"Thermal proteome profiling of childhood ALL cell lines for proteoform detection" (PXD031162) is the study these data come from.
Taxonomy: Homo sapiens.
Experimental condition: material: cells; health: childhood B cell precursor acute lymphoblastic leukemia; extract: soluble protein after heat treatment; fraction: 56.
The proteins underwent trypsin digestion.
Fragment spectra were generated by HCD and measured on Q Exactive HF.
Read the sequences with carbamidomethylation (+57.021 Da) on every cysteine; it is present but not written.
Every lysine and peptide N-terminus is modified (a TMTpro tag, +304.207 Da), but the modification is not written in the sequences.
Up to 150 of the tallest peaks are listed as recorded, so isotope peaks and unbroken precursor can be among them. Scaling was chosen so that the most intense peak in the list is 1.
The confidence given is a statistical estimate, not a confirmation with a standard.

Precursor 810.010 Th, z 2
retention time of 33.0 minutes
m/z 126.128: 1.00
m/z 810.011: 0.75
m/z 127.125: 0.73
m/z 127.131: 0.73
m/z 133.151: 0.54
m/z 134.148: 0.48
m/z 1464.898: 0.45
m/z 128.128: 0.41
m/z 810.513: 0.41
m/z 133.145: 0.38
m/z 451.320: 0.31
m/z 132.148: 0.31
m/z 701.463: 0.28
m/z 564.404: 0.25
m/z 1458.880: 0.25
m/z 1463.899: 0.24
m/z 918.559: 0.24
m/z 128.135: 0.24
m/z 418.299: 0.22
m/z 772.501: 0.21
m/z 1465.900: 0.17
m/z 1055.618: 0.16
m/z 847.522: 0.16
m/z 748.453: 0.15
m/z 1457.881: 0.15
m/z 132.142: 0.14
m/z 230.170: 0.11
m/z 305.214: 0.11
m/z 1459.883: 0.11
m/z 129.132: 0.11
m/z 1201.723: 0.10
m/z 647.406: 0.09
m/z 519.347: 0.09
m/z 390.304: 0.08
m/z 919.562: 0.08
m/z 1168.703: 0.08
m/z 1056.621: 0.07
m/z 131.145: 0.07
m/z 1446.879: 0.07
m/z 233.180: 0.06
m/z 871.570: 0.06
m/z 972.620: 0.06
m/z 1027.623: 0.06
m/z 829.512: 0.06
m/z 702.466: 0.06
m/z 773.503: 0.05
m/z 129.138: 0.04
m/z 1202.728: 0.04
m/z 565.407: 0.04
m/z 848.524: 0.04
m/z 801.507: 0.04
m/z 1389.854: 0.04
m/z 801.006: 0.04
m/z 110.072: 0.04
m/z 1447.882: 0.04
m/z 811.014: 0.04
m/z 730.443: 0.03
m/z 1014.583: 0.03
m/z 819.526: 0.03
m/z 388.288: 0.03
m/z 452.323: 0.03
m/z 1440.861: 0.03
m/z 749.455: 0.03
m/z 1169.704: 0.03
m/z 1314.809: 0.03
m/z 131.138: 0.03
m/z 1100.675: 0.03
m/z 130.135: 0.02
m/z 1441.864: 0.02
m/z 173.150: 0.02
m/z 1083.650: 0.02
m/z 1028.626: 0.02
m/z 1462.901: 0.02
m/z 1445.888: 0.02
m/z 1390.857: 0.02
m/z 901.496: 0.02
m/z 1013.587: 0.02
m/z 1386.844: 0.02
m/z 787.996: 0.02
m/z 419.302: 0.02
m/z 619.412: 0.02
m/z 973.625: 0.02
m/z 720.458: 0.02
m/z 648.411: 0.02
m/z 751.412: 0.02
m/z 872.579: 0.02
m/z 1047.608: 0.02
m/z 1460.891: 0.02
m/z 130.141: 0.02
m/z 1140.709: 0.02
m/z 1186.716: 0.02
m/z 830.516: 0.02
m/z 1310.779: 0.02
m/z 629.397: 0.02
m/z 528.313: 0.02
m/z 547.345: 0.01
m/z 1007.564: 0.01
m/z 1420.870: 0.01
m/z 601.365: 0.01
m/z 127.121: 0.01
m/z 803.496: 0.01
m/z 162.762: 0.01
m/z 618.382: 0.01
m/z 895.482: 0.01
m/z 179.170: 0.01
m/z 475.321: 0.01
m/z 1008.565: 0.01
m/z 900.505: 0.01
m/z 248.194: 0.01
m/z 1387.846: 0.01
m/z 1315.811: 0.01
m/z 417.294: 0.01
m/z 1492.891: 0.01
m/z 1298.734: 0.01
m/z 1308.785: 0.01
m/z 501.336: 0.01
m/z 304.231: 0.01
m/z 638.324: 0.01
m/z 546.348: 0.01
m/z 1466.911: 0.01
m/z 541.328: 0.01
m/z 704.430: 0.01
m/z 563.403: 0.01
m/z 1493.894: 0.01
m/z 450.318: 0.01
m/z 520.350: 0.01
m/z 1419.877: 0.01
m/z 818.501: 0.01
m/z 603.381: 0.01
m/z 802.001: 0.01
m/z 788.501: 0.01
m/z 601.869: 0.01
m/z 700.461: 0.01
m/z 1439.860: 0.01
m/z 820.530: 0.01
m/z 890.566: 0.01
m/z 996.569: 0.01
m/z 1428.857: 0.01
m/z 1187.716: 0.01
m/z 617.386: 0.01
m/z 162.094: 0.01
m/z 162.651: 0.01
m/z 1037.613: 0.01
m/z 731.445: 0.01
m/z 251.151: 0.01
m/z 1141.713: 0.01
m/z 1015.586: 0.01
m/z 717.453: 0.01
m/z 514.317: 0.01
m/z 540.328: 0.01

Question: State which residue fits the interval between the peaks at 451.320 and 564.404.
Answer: The gap is 113.084, which matches leucine or isoleucine (L/I), residue mass 113.084.

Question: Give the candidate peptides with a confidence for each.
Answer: LTQTVAHLK (99%)

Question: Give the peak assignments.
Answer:
- H immonium, 110.072
- reporter ion, 126.128
- reporter ion, 127.121
- reporter ion, 127.125
- reporter ion, 127.131
- reporter ion, 128.128
- reporter ion, 128.135
- reporter ion, 129.132
- reporter ion, 129.138
- reporter ion, 130.135
- reporter ion, 130.141
- reporter ion, 131.138
- reporter ion, 131.145
- reporter ion, 132.142
- reporter ion, 132.148
- reporter ion, 133.145
- reporter ion, 133.151
- reporter ion, 134.148
- internal HL, 251.151
- whole tag, 305.214
- a1, 390.304
- b1, 418.299
- b1 13C, 419.302
- y1, 451.320
- y1 13C, 452.323
- b2-H2O, 501.336
- b2, 519.347
- b2 13C, 520.350
- b7^2, 528.313
- y2, 564.404
- y2 13C, 565.407
- y8^2, 601.365
- y8^2 13C, 601.869
- a3, 619.412
- b3-H2O, 629.397
- b3, 647.406
- b3 13C, 648.411
- y3, 701.463
- y3 13C, 702.466
- a4, 720.458
- b4-H2O, 730.443
- b4-H2O 13C, 731.445
- b4, 748.453
- b4 13C, 749.455
- y4, 772.501
- y4 13C, 773.503
- precursor-H2O^2, 801.006
- precursor-H2O^2 13C, 801.507
- precursor-H2O^2 13C2, 802.001
- precursor^2, 810.011
- precursor^2 13C, 810.513
- precursor^2 13C2, 811.014
- a5, 819.526
- a5 13C, 820.530
- b5-H2O, 829.512
- b5-H2O 13C, 830.516
- b5, 847.522
- b5 13C, 848.524
- y5, 871.570
- y5 13C, 872.579
- a6, 890.566
- b6, 918.559
- b6 13C, 919.562
- y6, 972.620
- y6 13C, 973.625
- a7, 1027.623
- a7 13C, 1028.626
- b7-H2O, 1037.613
- b7, 1055.618
- b7 13C, 1056.621
- y7-NH3, 1083.650
- y7, 1100.675
- a8, 1140.709
- a8 13C, 1141.713
- b8, 1168.703
- b8 13C, 1169.704
- y8, 1201.723
- y8 13C, 1202.728

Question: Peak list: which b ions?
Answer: b1, b2, b3, b4, b5, b6, b7 and b8.

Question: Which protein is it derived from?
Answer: Ubiquitin-like protein ISG15 (ISG15, P05161), residues 100 to 108.

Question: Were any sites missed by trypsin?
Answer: No.